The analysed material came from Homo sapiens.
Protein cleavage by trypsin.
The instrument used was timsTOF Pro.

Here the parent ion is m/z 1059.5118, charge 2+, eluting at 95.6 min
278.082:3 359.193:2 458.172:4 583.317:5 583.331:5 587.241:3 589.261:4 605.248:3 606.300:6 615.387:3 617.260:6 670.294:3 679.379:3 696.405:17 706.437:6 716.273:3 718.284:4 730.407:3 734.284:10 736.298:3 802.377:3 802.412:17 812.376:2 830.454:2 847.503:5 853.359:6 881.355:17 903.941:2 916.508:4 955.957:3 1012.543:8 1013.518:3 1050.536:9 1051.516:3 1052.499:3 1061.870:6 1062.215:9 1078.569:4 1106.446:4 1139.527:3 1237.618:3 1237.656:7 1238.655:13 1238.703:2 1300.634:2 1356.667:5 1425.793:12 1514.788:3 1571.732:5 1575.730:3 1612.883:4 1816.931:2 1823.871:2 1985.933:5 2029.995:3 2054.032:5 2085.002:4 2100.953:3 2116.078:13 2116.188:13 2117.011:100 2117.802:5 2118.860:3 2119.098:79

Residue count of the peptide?
17 residues in total.

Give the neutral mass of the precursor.
Computed: 2117.009 Da. Method: (m/z − 1.00728) × 2.

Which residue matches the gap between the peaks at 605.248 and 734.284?
A gap of 129.036 fits glutamate (E), residue mass 129.043.

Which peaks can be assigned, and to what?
{"b3": 458.172, "b4-18": 587.241, "y5-17": 589.261, "b4": 605.248, "y5": 606.300, "b5-18": 716.273, "b5": 734.284, "y7": 802.412, "a6": 853.359, "b6": 881.355, "y15-17^2": 903.941, "y9": 1012.543, "b8": 1106.446, "y11": 1237.656, "y15": 1823.871}

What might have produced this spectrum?
FM[Oxidation]YFEFPQPLPVC[Propionamide]GDIK
Confidence in the match: 0.99

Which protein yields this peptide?
Phosphatidylinositol 3,4,5-trisphosphate 3-phosphatase and dual-specificity protein phosphatase PTEN (PTEN, P60484), residues 238 to 254.

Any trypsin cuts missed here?
It has none.

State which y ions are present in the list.
y5, y7, y9, y11 and y15.